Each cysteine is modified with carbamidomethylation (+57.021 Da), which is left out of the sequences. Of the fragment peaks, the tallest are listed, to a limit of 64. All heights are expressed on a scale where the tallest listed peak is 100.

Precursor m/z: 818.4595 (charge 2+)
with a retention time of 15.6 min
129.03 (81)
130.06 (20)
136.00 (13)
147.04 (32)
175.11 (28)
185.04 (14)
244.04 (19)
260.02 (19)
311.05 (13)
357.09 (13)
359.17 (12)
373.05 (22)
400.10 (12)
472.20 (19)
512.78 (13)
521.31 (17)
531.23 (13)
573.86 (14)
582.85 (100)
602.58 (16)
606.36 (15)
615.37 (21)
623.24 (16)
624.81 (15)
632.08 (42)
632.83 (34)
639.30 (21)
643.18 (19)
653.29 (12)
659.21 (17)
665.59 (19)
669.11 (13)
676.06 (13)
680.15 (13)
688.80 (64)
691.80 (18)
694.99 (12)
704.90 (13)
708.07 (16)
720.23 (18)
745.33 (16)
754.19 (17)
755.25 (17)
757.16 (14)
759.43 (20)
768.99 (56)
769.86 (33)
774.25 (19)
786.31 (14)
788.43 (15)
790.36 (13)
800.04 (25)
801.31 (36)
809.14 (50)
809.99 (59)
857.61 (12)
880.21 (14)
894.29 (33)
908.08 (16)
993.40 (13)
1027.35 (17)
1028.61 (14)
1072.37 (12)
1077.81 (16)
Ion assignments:
- y1 +K, 147.04
- y2 +L, 260.02
- y3 +I, 373.05
- y4 +V, 472.20
- y8, 894.29
- y9 +V, 993.40
- y13 2+, 704.90
- b3 +KVE, 357.09
- b6 +GND, 643.18
- b10, 1027.35
- b11 2+ +H, 582.85
- b12 2+ +V, 632.08
- b13 2+ +I, 688.80
- y1-H2O, 129.03
- prec-H2O 2+, 809.14
Peptide call: KVEGNDVGEVHVILK
Assignment confidence: high
Other candidates: -
Modified residues: none | Elemental formula: C72H122N20O23 | Monoisotopic mass: 1634.8992 Da | Error: +3.2 ppm | Observed mass: 1634.904 Da

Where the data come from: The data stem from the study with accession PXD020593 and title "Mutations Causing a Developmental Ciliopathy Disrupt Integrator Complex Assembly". Species in the dataset: Drosophila melanogaster and Homo sapiens. Conditions of this sample: strain: S2. Protein cleavage by trypsin. Note that the instrument was Orbitrap Fusion. MS2 resolution: low (0.5 m/z tolerance).